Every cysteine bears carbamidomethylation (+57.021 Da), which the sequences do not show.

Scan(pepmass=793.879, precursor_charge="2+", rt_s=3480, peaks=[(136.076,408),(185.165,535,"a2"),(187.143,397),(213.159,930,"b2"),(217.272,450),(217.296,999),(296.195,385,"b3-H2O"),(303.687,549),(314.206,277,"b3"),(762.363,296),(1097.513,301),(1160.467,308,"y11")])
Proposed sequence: VITLCTGDM[+15.9949]GFSAAK (low, 60%); other (low, 40%)
Precursor neutral mass: 1585.743 Da

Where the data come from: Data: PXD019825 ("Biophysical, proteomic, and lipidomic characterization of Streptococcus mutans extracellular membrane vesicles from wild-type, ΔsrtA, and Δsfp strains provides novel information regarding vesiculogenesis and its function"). Species of origin: Streptococcus mutans serotype C. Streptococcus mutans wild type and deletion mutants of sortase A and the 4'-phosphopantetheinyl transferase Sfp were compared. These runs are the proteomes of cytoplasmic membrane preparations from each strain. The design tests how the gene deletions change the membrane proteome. Sample conditions: material: cytoplasmic membrane; medium: Terleckyj defined medium; genotype: wild type. Digestion of the proteins employed trypsin. Measurements were performed with Q Exactive HF as the instrument.